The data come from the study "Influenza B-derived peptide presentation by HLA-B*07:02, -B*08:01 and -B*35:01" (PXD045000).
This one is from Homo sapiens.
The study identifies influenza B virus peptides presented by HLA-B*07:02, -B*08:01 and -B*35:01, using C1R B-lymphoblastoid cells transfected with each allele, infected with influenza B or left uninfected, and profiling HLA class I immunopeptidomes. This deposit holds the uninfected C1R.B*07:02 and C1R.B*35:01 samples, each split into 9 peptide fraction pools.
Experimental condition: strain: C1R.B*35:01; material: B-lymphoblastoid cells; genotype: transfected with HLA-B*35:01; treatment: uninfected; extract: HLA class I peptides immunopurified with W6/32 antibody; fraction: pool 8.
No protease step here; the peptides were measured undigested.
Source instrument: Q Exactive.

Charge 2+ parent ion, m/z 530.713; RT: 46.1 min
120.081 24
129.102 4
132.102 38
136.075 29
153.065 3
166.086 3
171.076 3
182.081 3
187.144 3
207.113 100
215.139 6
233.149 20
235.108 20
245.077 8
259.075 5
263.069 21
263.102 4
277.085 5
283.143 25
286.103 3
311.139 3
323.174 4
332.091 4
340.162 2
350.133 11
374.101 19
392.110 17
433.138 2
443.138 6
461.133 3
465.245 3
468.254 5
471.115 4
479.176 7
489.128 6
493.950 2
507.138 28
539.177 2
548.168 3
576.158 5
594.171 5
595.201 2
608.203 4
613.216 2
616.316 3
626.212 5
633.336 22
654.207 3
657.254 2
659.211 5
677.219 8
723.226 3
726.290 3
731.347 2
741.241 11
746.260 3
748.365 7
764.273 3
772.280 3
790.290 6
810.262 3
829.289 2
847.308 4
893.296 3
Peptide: SFDEM(+15.99)DSTL
Match confidence: 0.99
Next best: none close
Molecular formula: C43H65N9O20S
Calculated mass: 1059.4067 Da
Bond coverage: 7 of 8
Protein: MOB-like protein phocein (MOB4, Q9Y3A3)
Location: 29-37
Precursor neutral mass: 1059.411 Da
Fragment matches:
* 132.10 = y1
* 233.15 = y2
* 235.11 = b2
* 350.13 = b3
* 479.18 = b4
* 626.21 = b5
* 741.24 = b6
* 215.14 = y2-H2O
* 608.20 = b5-H2O
* 723.23 = b6-H2O
* 764.27 = b7-CH4SO
* 810.26 = b7-H2O
* 207.11 = a2
* 245.08 = internal-DE
* 259.08 = internal-EM(+15.99)-H2O
* 263.07 = internal-M(+15.99)D
* 263.10 = internal-FD
* 277.09 = internal-EM(+15.99)
* 374.10 = internal-DEM(+15.99)-H2O
* 392.11 = internal-DEM(+15.99)
* 507.14 = internal-DEM(+15.99)D
* 539.18 = internal-FDEM(+15.99)
* 120.08 = imm F